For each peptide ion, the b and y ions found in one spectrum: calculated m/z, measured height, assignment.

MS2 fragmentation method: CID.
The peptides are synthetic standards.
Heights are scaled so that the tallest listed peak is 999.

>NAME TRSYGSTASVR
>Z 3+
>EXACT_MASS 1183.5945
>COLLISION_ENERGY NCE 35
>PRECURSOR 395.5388
Mass, norm. int., Ion
173.098, 23, b_3(2+)
175.119, 67, y_1
181.113, 29, y_3(2+)
216.632, 155, y_4(2+)
258.156, 52, b_2
267.156, 258, y_5(2+)
274.187, 110, y_2
283.140, 26, b_5(2+)
310.672, 66, y_6(2+)
326.656, 129, b_6(2+)
339.182, 25, y_7(2+)
345.188, 28, b_3
361.219, 703, y_3
377.180, 995, b_7(2+)
412.698, 636, b_8(2+)
432.257, 999, y_4
456.215, 110, b_9(2+)
464.230, 50, y_9(2+)
505.749, 156, b_10(2+)
508.251, 85, b_4
533.304, 91, y_5
542.281, 24, y_10(2+)
565.273, 80, b_5
620.336, 11, y_6
652.305, 163, b_6
677.358, 8, y_7
753.353, 71, b_7
824.390, 5, b_8
911.422, 2, b_9
$$$$

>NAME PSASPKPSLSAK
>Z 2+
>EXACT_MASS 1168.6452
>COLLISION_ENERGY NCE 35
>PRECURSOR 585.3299
Mass, norm. int., Ion
185.092, 45, b_2
218.150, 42, y_2
256.129, 45, b_3
305.182, 67, y_3
333.184, 5, b_7(2+)
343.161, 160, b_4
414.253, 67, y_8(2+)
418.266, 16, y_4
433.243, 1, b_9(2+)
440.214, 33, b_5
457.769, 181, y_9(2+)
476.759, 28, b_10(2+)
493.287, 199, y_10(2+)
505.298, 28, y_5
512.277, 71, b_11(2+)
536.803, 521, y_11(2+)
568.309, 210, b_6
602.351, 246, y_6
665.362, 7, b_7
730.446, 60, y_7
752.394, 20, b_8
827.499, 999, y_8
865.478, 102, b_9
914.531, 230, y_9
952.510, 122, b_10
985.568, 147, y_10
1023.547, 287, b_11
1072.600, 84, y_11
$$$$

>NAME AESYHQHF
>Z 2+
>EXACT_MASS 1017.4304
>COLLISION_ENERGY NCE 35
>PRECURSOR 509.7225
Mass, norm. int., Ion
166.086, 50, y_1
201.087, 175, b_2
284.635, 91, y_4(2+)
288.119, 59, b_3
303.145, 93, y_2
366.167, 47, y_5(2+)
409.683, 999, y_6(2+)
427.183, 636, b_7(2+)
431.204, 121, y_3
451.182, 15, b_4
474.204, 142, y_7(2+)
568.263, 269, y_4
588.241, 164, b_5
716.300, 65, b_6
731.326, 123, y_5
818.358, 473, y_6
853.359, 111, b_7
947.401, 6, y_7
$$$$

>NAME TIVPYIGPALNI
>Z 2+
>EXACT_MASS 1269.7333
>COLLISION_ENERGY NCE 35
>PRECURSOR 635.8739
Mass, norm. int., Ion
215.139, 135, b_2
246.145, 40, y_2
314.207, 225, b_3
359.229, 21, y_3
411.260, 20, b_4
430.266, 1, y_4
527.319, 55, y_5
574.324, 188, b_5
584.340, 969, y_6
687.408, 999, b_6
697.424, 279, y_7
744.429, 43, b_7
860.488, 12, y_8
912.519, 25, b_9
957.540, 786, y_9
1025.603, 153, b_10
1056.609, 3, y_10
1139.646, 36, b_11
$$$$

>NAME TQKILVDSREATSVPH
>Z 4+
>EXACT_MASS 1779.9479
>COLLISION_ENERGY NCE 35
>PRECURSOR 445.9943
Mass, norm. int., Ion
156.077, 38, y_1
176.603, 2, y_3(2+)
220.119, 13, y_4(2+)
230.114, 105, b_2
236.150, 20, b_4(2+)
253.130, 167, y_2
270.642, 28, y_5(2+)
292.692, 62, b_5(2+)
299.491, 2, y_8(3+)
306.161, 50, y_6(2+)
328.502, 310, y_9(3+)
342.226, 148, b_6(2+)
347.873, 13, b_9(3+)
352.198, 19, y_3
358.208, 27, b_3
366.844, 22, y_10(3+)
390.887, 16, b_10(3+)
399.740, 316, b_7(2+)
399.867, 316, y_11(3+)
414.566, 62, b_11(3+)
437.561, 487, y_12(3+)
439.230, 76, y_4
448.733, 1, y_8(2+)
471.293, 107, b_4
475.256, 7, y_13(3+)
477.260, 14, b_13(3+)
492.249, 464, y_9(2+)
517.954, 610, y_14(3+)
521.306, 16, b_9(2+)
540.278, 44, y_5
542.633, 10, b_15(3+)
549.762, 999, y_10(2+)
560.641, 190, y_15(3+)
584.377, 143, b_5
599.297, 591, y_11(2+)
611.315, 21, y_6
621.346, 68, b_11(2+)
655.839, 95, y_12(2+)
671.870, 22, b_12(2+)
683.445, 20, b_6
712.381, 37, y_13(2+)
715.386, 55, b_13(2+)
740.357, 4, y_7
764.920, 19, b_14(2+)
776.428, 2, y_14(2+)
798.472, 6, b_7
885.504, 1, b_8
$$$$

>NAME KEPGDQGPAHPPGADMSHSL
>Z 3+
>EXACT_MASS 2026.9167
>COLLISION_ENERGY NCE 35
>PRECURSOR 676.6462
Mass, norm. int., Ion
219.134, 14, y_2
222.116, 25, y_4(2+)
258.145, 34, b_2
328.156, 34, b_6(2+)
345.150, 8, y_6(2+)
355.198, 10, b_3
356.193, 35, y_3
405.193, 6, b_8(2+)
409.179, 5, y_8(2+)
412.219, 15, b_4
443.225, 24, y_4
506.232, 375, y_10(2+)
509.241, 165, b_10(2+)
527.246, 133, b_5
557.767, 61, b_11(2+)
574.265, 90, y_5
606.294, 37, b_12(2+)
610.280, 63, y_12(2+)
634.805, 14, b_13(2+)
655.305, 114, b_6
670.323, 26, b_14(2+)
687.317, 72, y_14(2+)
689.292, 19, y_6
712.326, 7, b_7
727.837, 109, b_15(2+)
751.346, 70, y_15(2+)
760.329, 100, y_7
793.357, 70, b_16(2+)
808.860, 29, y_16(2+)
809.379, 18, b_8
817.351, 24, y_8
836.873, 134, b_17(2+)
837.370, 134, y_17(2+)
880.416, 34, b_9
885.897, 999, y_18(2+)
905.402, 100, b_18(2+)
914.404, 68, y_9
948.918, 62, b_19(2+)
950.418, 150, y_19(2+)
1011.456, 176, y_10
1017.475, 220, b_10
1114.528, 4, b_11
1148.515, 6, y_11
1268.602, 1, b_13
1316.605, 1, y_13
1373.627, 1, y_14
$$$$

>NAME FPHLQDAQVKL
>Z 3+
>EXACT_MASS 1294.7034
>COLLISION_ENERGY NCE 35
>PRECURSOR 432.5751
Mass, norm. int., Ion
132.102, 68, y_1
244.166, 46, y_4(2+)
245.128, 37, b_2
248.139, 12, b_4(2+)
260.197, 96, y_2
279.684, 78, y_5(2+)
312.169, 230, b_5(2+)
337.198, 21, y_6(2+)
359.265, 357, y_3
369.682, 332, b_6(2+)
382.187, 78, b_3
401.227, 42, y_7(2+)
405.201, 202, b_7(2+)
457.769, 61, y_8(2+)
469.230, 327, b_8(2+)
487.324, 535, y_4
495.271, 54, b_4
518.764, 69, b_9(2+)
526.298, 94, y_9(2+)
558.361, 190, y_5
574.825, 999, y_10(2+)
582.812, 117, b_10(2+)
623.330, 70, b_5
673.388, 261, y_6
738.357, 102, b_6
801.446, 4, y_7
809.394, 67, b_7
914.531, 5, y_8
937.453, 78, b_8
1036.521, 115, b_9
1051.589, 2, y_9
$$$$